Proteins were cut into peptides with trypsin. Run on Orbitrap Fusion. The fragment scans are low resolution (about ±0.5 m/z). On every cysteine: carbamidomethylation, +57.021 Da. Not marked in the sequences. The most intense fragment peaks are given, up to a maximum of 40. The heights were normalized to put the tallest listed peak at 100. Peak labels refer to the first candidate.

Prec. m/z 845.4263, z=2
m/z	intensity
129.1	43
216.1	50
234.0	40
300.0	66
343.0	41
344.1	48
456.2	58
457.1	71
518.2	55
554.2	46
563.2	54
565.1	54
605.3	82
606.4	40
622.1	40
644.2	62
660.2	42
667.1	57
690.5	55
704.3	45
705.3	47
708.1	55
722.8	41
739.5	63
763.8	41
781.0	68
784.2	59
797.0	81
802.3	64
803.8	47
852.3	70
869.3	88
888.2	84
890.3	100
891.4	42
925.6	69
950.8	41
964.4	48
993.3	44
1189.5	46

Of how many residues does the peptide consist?
It contains 17 residues.

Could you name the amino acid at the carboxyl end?
Lysine (K)

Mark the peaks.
{"y2": 234.0, "y6": 518.2, "y7": 605.3, "y8": 704.3, "y9": 890.3, "y12": 1189.5, "b2": 216.1, "y1-H2O": 129.1, "y7 M+1": 606.4, "y9 M+1": 891.4}

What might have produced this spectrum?
SQGEVGEIWVSGAGVSK, 0.99

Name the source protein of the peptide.
AMP-dependent synthetase and ligase (Tery_3181, Q10ZL8), residues 394 to 410.

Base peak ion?
m/z 890.3 is labelled y9, which refers to the last 9 residues (WVSGAGVSK), charge 1+.

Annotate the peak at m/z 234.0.
The annotation at m/z 234.0 is y2, which stands for the last 2 residues (SK), charge 1+.